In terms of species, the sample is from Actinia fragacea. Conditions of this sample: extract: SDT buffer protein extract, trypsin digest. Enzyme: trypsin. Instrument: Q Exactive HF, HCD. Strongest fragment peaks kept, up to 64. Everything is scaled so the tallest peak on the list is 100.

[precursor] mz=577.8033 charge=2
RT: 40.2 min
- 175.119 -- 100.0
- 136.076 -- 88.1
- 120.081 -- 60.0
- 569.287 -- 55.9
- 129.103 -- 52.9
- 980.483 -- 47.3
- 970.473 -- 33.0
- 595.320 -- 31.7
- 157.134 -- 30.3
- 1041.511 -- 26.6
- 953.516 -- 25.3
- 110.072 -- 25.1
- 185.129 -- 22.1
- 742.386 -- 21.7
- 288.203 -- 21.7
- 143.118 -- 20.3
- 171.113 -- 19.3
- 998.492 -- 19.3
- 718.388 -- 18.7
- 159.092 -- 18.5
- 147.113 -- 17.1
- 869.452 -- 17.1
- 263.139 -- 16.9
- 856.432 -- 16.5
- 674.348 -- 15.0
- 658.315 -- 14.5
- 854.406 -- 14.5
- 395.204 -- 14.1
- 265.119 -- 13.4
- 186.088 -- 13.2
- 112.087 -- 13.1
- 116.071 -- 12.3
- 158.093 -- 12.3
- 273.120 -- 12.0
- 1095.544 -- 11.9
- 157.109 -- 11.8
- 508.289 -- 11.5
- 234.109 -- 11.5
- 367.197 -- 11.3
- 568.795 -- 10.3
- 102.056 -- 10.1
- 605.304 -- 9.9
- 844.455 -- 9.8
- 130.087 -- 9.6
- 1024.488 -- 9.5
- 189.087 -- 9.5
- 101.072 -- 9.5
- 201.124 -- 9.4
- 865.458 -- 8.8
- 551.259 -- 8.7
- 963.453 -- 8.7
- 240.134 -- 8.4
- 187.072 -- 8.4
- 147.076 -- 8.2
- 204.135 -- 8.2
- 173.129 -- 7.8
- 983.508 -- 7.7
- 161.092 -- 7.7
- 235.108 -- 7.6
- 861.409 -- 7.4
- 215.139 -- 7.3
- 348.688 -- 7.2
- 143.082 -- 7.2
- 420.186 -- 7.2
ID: IANNFSLGYR, firm
Modifications: none
Explained intensity: 58%
Protein: Voltage-dependent anion-selective channel protein 2-like (LOC116298539, A0A6P8ICS7)
Residues: 166-175
Order taken from the database: G8-Y9
Annotated peaks:
- 175.119 -- 100.0 = y1
- 136.076 -- 88.1 = immonium Y
- 120.081 -- 60.0 = immonium F
- 569.287 -- 55.9 = prec-17(2+)
- 129.103 -- 52.9 = ?
- 980.483 -- 47.3 = b9
- 970.473 -- 33.0 = y8
- 595.320 -- 31.7 = y5
- 157.134 -- 30.3 = a2
- 1041.511 -- 26.6 = y9
- 953.516 -- 25.3 = ?
- 110.072 -- 25.1 = ?
- 185.129 -- 22.1 = b2
- 742.386 -- 21.7 = y6
- 288.203 -- 21.7 = ?
- 143.118 -- 20.3 = int(LG-28)
- 171.113 -- 19.3 = int(LG)
- 998.492 -- 19.3 = ?
- 718.388 -- 18.7 = ?
- 159.092 -- 18.5 = ?
- 147.113 -- 17.1 = ?
- 869.452 -- 17.1 = ?
- 263.139 -- 16.9 = ?
- 856.432 -- 16.5 = y7
- 674.348 -- 15.0 = ?
- 658.315 -- 14.5 = ?
- 854.406 -- 14.5 = ?
- 395.204 -- 14.1 = y3
- 265.119 -- 13.4 = ?
- 186.088 -- 13.2 = int(AN)
- 112.087 -- 13.1 = immonium R-17
- 116.071 -- 12.3 = ?
- 158.093 -- 12.3 = y1-17
- 273.120 -- 12.0 = ?
- 1095.544 -- 11.9 = ?
- 157.109 -- 11.8 = y1-18
- 508.289 -- 11.5 = y4
- 234.109 -- 11.5 = ?
- 367.197 -- 11.3 = ?
- 568.795 -- 10.3 = prec-18(2+)
- 102.056 -- 10.1 = ?
- 605.304 -- 9.9 = ?
- 844.455 -- 9.8 = ?
- 130.087 -- 9.6 = ?
- 1024.488 -- 9.5 = y9-17
- 189.087 -- 9.5 = ?
- 101.072 -- 9.5 = ?
- 201.124 -- 9.4 = int(SL)
- 865.458 -- 8.8 = ?
- 551.259 -- 8.7 = ?
- 963.453 -- 8.7 = b9-17
- 240.134 -- 8.4 = ?
- 187.072 -- 8.4 = ?
- 147.076 -- 8.2 = ?
- 204.135 -- 8.2 = ?
- 173.129 -- 7.8 = int(SL-28)
- 983.508 -- 7.7 = ?
- 161.092 -- 7.7 = ?
- 235.108 -- 7.6 = int(FS)
- 861.409 -- 7.4 = ?
- 215.139 -- 7.3 = ?
- 348.688 -- 7.2 = ?
- 143.082 -- 7.2 = ?
- 420.186 -- 7.2 = ?